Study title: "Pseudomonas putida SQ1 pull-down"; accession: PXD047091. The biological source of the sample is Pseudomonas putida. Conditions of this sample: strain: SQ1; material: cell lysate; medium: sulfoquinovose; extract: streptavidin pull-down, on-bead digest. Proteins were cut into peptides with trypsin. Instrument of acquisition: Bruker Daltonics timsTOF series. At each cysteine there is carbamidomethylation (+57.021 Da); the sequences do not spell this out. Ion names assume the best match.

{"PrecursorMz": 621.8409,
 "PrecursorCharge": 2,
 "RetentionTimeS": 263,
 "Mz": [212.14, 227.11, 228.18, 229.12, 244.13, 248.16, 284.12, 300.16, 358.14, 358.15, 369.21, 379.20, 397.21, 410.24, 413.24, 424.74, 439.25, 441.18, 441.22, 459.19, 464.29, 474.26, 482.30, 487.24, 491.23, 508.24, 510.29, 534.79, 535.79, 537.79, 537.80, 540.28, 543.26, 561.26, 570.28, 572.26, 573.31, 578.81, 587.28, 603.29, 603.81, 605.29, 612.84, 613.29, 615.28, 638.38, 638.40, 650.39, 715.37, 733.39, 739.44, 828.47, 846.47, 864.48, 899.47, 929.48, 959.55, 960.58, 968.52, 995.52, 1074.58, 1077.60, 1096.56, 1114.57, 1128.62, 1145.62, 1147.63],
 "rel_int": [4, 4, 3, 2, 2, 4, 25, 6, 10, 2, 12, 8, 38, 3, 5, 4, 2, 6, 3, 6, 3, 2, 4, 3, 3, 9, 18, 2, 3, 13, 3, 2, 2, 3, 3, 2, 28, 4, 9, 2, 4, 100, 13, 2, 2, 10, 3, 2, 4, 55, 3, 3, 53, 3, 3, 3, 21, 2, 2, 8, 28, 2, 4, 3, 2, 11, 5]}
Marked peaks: [(605.29, "y5"), (733.39, "y6"), (846.47, "y7"), (397.21, "b4"), (1074.58, "y9"), (573.31, "y10^2"), (284.12, "b3"), (959.55, "y8"), (510.29, "b5"), (537.79, "y9^2"), (612.84, "precursor-H2O^2"), (369.21, "a4"), (1145.62, "y10"), (358.14, "internal PEM"), (638.38, "b6"), (508.24, "y4"), (587.28, "y5-H2O"), (379.20, "y3"), (995.52, "b9"), (300.16, "internal ADL"), (459.19, "internal PEMT"), (413.24, "internal ADLL"), (248.16, "y2"), (1096.56, "b10"), (715.37, "y6-H2O"), (864.48, "b8"), (828.47, "y7-H2O")]
Likeliest peptide: PADLLKPEMTK
Posterior probability: 0.99
Competing matches: none
PTMs: none; Elemental formula: C55H95N13O17S; Calculated monoisotopic mass: 1241.6690 Da; Matched intensity: 81%; Precursor neutral mass: 1241.667 Da; Residues whose order the peaks leave open: none